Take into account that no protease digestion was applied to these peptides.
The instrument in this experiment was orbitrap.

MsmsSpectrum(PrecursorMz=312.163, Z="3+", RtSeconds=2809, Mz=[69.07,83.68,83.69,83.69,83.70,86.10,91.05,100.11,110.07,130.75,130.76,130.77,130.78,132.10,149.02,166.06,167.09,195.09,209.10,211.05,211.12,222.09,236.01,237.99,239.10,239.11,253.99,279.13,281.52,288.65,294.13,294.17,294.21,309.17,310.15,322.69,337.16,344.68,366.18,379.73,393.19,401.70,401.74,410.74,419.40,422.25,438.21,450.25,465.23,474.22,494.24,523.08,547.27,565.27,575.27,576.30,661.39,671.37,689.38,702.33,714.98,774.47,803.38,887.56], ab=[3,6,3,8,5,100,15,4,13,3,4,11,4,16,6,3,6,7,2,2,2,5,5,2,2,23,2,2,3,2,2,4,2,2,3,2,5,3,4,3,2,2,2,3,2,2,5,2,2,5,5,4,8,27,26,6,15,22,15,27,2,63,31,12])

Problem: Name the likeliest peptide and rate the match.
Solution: {"THAGAHLDL": "high"}

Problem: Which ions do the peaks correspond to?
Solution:
ion	m/z
y1	132.10
b2	239.11
b3	310.15
b5	438.21
b6	575.27
b7 2+	344.68
b8	803.38
b6-H2O 2+	279.13
b8-H2O 2+	393.19
a2	211.12
a6	547.27
int. HAGA	337.16
int. HLD	366.18
immonium L/I	86.10
immonium H	110.07

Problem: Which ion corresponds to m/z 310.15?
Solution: The ion b3 gives the peak at m/z 310.15; it corresponds to the first 3 residues (THA), charge 1+.

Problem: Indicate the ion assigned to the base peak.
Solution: At m/z 86.10 the ion is immonium L/I, which denotes the immonium ion of leucine or isoleucine.